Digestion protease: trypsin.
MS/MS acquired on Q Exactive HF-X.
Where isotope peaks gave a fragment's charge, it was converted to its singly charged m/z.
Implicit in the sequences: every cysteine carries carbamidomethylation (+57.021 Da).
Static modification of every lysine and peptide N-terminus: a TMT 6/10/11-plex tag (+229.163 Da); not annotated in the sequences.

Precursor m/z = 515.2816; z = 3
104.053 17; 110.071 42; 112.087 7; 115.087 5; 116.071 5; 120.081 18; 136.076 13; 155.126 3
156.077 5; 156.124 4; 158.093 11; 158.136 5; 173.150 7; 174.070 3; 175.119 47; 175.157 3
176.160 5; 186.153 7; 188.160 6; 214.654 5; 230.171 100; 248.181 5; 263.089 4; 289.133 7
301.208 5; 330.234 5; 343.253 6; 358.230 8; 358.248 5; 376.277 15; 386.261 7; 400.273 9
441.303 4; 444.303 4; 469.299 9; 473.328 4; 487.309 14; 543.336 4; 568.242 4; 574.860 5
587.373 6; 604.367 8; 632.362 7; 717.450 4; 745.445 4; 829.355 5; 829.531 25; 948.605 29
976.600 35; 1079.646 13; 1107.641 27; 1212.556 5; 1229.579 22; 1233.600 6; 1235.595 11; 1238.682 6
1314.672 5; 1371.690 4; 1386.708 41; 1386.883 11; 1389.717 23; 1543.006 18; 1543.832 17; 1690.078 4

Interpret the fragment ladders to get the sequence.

In neutral form, the 3+ precursor at m/z 515.2816 has a mass of 1542.823 Da.

Reading the y ions from the C-terminus, with water plus a proton (19.018) as the start:
y1 175.119: +156.101 = R
y ion 568.242: +393.123 = an unassigned stretch
y ion 829.355: +261.113 = a gap that may be F + N (this step gives no order)
From the last y ion up to MH+: 714.48 = a gap that may be K(+229.16) + Q, after taking off the terminal +229.16 (this step gives no order)

b ions read from the N-terminal end; the starting point is a proton (1.007):
b1 358.230: +357.223 = Q with the terminal +229.16
b3 829.531: +471.301 = a gap that may be K(+229.16) + N (this step gives no order)
b4 976.600: +147.069 = F
b5 1107.641: +131.041 = M
b6 1238.682: +131.041 = M
From the last b ion up to MH+ less water: 287.14 = a gap that may be M + R, or T + W (this step gives no order)

From b 358.230, y 829.355 and the neutral mass: 357.25 = K(+229.16)
From b 829.531, y 829.355 and the neutral mass: 114.05 = N
From b 1238.682, y 175.119 and the neutral mass: 131.04 = M

So the match is QKNFMMMR, and its mass works out to 1542.824 Da.

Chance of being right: 0.99
Explained peaks:
ion	m/z
immonium M	104.053
immonium R-NH3	112.087
immonium F	120.081
y1-NH3	158.093
y1	175.119
intact tag	230.171
y2-NH3	289.133
a1	330.234
b1	358.230
b2²⁺	358.248
y4	568.242
y6	829.355
b3	829.531
a4	948.605
b4	976.600
a5	1079.646
b5	1107.641
b6	1238.682
precursor	1543.832